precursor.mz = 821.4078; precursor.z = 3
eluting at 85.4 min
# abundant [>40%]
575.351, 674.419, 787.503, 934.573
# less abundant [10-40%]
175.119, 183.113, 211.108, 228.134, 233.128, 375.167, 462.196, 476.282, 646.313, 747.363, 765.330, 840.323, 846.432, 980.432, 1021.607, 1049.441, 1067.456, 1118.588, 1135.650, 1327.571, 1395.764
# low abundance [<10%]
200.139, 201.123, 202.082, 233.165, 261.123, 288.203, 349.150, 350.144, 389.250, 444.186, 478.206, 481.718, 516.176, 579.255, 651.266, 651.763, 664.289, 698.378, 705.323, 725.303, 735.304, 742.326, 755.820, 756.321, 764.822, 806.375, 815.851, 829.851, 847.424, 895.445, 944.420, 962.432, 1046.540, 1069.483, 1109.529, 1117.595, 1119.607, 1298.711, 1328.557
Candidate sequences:
  LNPDHQTC(pam)SPYNSFIVVSTLR [99%]
Formula: C108H168N30O34S
Calculated monoisotopic mass: 2461.2060 Da
Bond coverage: 15 of 20
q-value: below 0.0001
Species: Bos taurus
Neutral mass: 2461.202 Da
Fragment ions:
175.119	y1
288.203	y2
389.250	y3
476.282	y4
575.351	y5
674.419	y6
787.503	y7
934.573	y8
1021.607	y9
1135.650	y10
1298.711	y11
1395.764	y12
698.378	y12^2
228.134	b2
806.375	b7
980.432	b8
1067.456	b9
1327.571	b11
664.289	b11^2
764.822	b13^2
1109.529	y19-NH3^2
211.108	b2-NH3
1049.441	b9-H2O
755.820	b13-H2O^2
756.321	b13-NH3^2
829.851	b14-NH3^2
200.139	a2
202.082	internal NS
233.128	internal PY-CO
261.123	internal PY
349.150	internal NSF
350.144	internal PDH
375.167	internal PYN
462.196	internal SPYN
478.206	internal PDHQ
579.255	internal PDHQT
765.330	b13^2 isotope

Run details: Sample: Bos taurus. The study asks why Holstein dairy cows with high milk urea concentrations have lower renal clearance of urea, uric acid and creatinine. It compares renal clearance and the kidney cortex and medulla proteome of 9 high-milk-urea cows with 9 low-milk-urea cows kept on the same diet. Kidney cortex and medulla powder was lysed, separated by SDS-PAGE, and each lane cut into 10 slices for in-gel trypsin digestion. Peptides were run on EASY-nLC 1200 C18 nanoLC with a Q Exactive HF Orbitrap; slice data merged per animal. Recorded for this sample: strain: German Holstein; material: kidney cortex and medulla; medium: total mixed ration, 15% crude protein. Digested with trypsin. These spectra were measured on Q Exactive HF.